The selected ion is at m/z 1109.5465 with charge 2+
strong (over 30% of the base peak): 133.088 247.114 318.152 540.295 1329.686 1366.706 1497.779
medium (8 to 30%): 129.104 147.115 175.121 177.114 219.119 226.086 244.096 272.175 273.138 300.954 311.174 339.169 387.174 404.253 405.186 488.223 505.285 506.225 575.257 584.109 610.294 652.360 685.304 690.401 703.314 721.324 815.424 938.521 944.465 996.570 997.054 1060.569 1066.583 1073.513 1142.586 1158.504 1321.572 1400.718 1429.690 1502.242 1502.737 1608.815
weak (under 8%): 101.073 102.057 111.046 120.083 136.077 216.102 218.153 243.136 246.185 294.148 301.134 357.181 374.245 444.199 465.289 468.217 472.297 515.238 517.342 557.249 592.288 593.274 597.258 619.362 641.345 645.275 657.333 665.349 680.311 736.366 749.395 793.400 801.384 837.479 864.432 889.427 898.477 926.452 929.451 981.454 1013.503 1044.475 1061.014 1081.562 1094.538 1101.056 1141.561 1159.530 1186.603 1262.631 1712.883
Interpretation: M[Oxidation]VASTSQPAPGDWEEVLSVAK - very likely, 90%
Modified residues: oxidation on M1
Elemental formula: C96H152N24O34S
Matched intensity: 37%
Measured neutral mass: 2217.078 Da
Residues whose order the peaks leave open: M1-V2, P10-D12, W13-V16, S18-V19
Labelled peaks: 147.12 is y1+, 218.15 is y2+, 404.25 is y4+, 517.34 is y5+, 1060.57 is y9+, 1329.69 is y12+, 665.35 is y12++, 1400.72 is y13+, 1497.78 is y14+, 749.40 is y14++, 1712.88 is y16+, 247.11 is b2+, 318.15 is b3+, 405.19 is b4+, 593.27 is b6+, 721.32 is b7+, 889.43 is b9+, 129.10 is y1-H2O+, 1608.82 is y15-NH3+, 387.17 is b4-H2O+, 488.22 is b5-H2O+, 575.26 is b6-H2O+, 657.33 is b7-CH4SO+, 703.31 is b7-H2O+, 219.12 is a2+, 1101.06 is precursor-NH3++, 101.07 is immonium Q, 102.06 is immonium E

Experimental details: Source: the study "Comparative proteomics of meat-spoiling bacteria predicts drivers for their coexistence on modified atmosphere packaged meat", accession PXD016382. Enzyme used for proteolysis: trypsin. Fragmentation by HCD; spectra measured on Q Exactive HF-X.